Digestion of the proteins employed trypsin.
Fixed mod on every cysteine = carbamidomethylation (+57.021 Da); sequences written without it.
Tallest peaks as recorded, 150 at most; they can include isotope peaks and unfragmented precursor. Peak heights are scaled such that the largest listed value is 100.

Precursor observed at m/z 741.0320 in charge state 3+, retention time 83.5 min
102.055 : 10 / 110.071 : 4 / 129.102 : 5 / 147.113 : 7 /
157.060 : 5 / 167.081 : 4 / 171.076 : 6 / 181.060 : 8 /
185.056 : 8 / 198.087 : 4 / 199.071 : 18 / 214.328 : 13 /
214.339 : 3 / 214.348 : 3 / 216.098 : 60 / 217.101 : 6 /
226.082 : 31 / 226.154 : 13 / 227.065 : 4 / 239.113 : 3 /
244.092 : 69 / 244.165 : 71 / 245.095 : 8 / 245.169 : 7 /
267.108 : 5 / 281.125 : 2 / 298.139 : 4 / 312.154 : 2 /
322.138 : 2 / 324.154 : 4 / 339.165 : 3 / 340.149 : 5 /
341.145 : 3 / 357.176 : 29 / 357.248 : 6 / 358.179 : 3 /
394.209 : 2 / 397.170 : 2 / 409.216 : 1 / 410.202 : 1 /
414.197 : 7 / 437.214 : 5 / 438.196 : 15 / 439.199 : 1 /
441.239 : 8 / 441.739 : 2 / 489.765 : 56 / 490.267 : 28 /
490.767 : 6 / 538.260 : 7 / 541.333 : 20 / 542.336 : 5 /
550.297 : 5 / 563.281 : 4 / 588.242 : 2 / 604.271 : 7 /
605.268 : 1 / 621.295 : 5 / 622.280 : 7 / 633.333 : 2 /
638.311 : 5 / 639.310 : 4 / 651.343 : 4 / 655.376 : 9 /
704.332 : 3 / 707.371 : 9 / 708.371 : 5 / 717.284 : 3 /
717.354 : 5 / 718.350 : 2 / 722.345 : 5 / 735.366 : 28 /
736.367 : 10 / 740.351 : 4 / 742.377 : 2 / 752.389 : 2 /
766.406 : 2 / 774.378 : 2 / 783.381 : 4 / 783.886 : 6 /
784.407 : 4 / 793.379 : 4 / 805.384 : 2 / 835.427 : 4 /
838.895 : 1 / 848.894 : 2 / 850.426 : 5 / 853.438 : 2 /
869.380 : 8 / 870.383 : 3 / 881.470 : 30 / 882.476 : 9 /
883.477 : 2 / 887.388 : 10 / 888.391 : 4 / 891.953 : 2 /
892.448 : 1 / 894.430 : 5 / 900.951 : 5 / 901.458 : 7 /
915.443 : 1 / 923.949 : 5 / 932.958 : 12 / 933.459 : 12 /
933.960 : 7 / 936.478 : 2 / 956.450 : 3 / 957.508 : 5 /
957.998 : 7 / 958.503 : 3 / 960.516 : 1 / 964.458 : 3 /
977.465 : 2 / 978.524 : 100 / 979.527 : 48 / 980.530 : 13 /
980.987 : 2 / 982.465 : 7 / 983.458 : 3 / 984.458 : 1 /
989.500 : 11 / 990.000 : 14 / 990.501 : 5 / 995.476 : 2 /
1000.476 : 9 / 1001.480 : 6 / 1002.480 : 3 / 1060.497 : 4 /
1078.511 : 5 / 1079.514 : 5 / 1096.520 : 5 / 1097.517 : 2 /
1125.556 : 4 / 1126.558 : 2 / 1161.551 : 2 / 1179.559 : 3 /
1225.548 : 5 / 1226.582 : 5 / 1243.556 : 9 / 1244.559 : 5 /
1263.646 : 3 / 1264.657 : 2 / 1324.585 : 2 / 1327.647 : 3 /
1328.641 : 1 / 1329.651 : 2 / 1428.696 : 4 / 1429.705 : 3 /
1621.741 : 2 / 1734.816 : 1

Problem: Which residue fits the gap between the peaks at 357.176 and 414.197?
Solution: Between the peaks lies a gap of 57.021, matching glycine (G), for which the residue mass is 57.021.

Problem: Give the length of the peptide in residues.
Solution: 20 residues.

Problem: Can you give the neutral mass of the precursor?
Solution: M = (m/z − 1.00728) × 3 = 2220.074 Da.

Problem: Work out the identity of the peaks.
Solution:
mz,ion
147.113,y1
244.165,y2
357.248,y3
541.333,y5
655.376,y6
881.470,y8
441.239,y8++
978.524,y9
489.765,y9++
1125.556,y10
563.281,y10++
1327.647,y12
1428.696,y13
783.381,y14++
932.958,y17++
989.500,y18++
244.092,b2
357.176,b3
414.197,b4
793.379,b7
894.430,b8
995.476,b9
1096.520,b10
1243.556,b11
622.280,b11++
129.102,y1-H2O
226.154,y2-H2O
766.406,y7-H2O
960.516,y9-H2O
1263.646,y12-CH4SO
774.378,y14-H2O++
838.895,y15-H2O++
900.951,y17-CH4SO++
923.949,y17-H2O++
980.987,y18-NH3++
226.082,b2-H2O
227.065,b2-NH3
339.165,b3-H2O
340.149,b3-NH3
397.170,b4-NH3
638.311,b6-H2O
977.465,b9-H2O
1078.511,b10-H2O
1179.559,b11-CH4SO
1225.548,b11-H2O
216.098,a2
217.101,internal-M(+15.99)P-CO
239.113,internal-HT
245.095,internal-M(+15.99)P
267.108,internal-EH
324.154,internal-PPE
341.145,internal-PEN
437.214,internal-GIEH
438.196,internal-PPEN
102.055,imm(E)
110.071,imm(H)
245.169,y2 M+1
358.179,b3 M+1
439.199,internal-PPEN M+1
441.739,y8++ M+1
490.267,y9++ M+1
490.767,y9++ M+2
542.336,y5 M+1
639.310,b6-H2O M+1
783.886,y14++ M+1
882.476,y8 M+1
883.477,y8 M+2
901.458,y17-CH4SO++ M+1
933.459,y17++ M+1
933.960,y17++ M+2
979.527,y9 M+1
980.530,y9 M+2
990.000,y18++ M+1
990.501,y18++ M+2
1079.514,b10-H2O M+1
1097.517,b10 M+1
1126.558,y10 M+1
1244.559,b11 M+1
1264.657,y12-CH4SO M+1
1328.641,y12 M+1
1329.651,y12 M+2
1429.705,y13 M+1

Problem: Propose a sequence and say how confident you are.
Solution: NELGIEHTTTM(+15.99)PPENPSLPK
Certainty: very high
Competing matches: none

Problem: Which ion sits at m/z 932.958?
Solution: The identity of the m/z 932.958 peak is y17++: the last 17 residues (GIEHTTTMPPENPSLPK), charge 2+.

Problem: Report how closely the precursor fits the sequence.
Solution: Taking 741.0317 as the calculated m/z, the error equals +0.4 ppm.

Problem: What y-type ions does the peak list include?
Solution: y1, y2, y3, y5, y6, y8, y9, y10, y12, y13, y14, y17 and y18.